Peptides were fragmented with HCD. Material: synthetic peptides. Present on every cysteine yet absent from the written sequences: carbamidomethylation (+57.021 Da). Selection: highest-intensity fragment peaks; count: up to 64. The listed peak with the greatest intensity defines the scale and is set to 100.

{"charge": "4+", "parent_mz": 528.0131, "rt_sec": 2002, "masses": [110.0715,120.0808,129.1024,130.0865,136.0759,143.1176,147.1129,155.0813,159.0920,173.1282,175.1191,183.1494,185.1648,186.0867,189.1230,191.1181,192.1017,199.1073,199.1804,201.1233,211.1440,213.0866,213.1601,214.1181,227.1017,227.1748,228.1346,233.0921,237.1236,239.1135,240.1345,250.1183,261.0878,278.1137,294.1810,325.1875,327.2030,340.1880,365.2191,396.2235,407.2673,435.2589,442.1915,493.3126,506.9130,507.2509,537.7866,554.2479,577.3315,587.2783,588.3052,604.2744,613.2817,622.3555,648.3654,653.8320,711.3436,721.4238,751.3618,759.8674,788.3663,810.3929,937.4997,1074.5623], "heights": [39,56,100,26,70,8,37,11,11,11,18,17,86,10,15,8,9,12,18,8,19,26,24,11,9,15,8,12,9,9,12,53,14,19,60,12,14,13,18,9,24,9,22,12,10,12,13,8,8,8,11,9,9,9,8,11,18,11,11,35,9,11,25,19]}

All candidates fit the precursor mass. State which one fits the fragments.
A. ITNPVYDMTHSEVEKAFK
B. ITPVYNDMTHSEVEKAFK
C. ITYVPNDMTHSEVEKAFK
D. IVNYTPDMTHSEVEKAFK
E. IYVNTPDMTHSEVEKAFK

D, i.e. IVNYTPDMTHSEVEKAFK.

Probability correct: 0.99
Peaks accounted for: y1 +K 147.11, y2 +F 294.18, y3 +A 365.22, y4 +K 493.31, y5 +E 622.36, y6 +V 721.42, y8 +SE 937.50, y9 +H 1074.56, y9^2 537.79, y10^2 +T 588.31, y11^2 +M 653.83, y12^2 +D 711.34, y13^2 +P 759.87, y13^3 506.91, y14^2 +T 810.39, b2 +IV 213.16, b3 +N 327.20, y1-H2O 129.10, y1-NH3 130.09, y13-NH3^2 751.36, a2 185.16, int. TP 199.11, int. PD 213.09, int. VN 214.12, int. TH 239.11, int. NY-CO 250.12, int. NY 278.11, immonium H 110.07, immonium F 120.08, immonium Y 136.08, y13^3 M+1 507.25